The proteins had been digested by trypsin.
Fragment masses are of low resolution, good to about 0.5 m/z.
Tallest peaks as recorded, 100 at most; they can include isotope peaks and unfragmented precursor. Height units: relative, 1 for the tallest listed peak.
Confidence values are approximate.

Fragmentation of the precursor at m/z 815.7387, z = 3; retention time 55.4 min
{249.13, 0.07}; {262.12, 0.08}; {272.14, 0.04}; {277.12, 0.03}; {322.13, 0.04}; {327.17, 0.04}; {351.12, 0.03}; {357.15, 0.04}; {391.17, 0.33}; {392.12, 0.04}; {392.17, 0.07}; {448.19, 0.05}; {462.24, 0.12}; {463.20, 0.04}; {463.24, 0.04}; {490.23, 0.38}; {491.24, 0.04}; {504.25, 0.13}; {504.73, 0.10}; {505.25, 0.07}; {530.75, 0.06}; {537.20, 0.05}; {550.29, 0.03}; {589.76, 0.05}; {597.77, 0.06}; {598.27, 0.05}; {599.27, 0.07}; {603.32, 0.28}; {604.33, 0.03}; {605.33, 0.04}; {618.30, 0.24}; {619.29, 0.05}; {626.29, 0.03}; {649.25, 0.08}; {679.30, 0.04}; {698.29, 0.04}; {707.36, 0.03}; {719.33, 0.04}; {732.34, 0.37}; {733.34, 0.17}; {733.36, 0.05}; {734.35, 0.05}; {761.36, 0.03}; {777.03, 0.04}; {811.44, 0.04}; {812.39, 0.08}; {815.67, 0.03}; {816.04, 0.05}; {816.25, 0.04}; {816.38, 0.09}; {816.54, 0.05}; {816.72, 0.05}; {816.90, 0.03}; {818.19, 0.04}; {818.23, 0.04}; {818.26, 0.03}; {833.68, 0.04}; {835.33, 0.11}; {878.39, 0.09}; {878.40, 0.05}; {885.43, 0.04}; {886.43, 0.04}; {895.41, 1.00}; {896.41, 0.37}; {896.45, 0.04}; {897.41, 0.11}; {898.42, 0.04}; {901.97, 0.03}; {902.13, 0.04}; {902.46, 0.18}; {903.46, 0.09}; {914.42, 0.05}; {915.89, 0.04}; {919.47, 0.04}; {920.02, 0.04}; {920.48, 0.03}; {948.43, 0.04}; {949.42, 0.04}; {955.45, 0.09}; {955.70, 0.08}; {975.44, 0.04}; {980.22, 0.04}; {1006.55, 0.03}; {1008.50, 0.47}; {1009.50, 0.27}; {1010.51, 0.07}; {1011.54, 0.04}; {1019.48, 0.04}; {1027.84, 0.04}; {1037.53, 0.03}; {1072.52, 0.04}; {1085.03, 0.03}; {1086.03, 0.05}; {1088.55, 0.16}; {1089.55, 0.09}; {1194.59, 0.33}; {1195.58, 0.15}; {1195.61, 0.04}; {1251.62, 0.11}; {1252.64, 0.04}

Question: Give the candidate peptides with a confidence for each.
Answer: YINVIGNQWYWIYNNIESR, very high, 99%

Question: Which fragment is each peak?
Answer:
- 249.13: a2+
- 262.12: y2+
- 277.12: b2+
- 391.17: y3+ or b3+
- 462.24: a4+
- 490.23: b4+
- 491.24: b4+ 13C
- 504.25: y4+
- 504.73: y8++
- 597.77: y9++
- 603.32: b5+
- 604.33: b5+ 13C
- 618.30: y5+
- 619.29: y5+ 13C
- 679.30: y10++
- 732.34: y6+
- 733.34: y6+ 13C
- 878.39: y7-NH3+
- 895.41: y7+
- 896.41: y7+ 13C
- 902.46: b8+
- 903.46: b8+ 13C
- 1008.50: y8+
- 1009.50: y8+ 13C
- 1085.03: y17++
- 1088.55: b9+
- 1089.55: b9+ 13C
- 1194.59: y9+
- 1195.58: y9+ 13C
- 1251.62: b10+
- 1252.64: b10+ 13C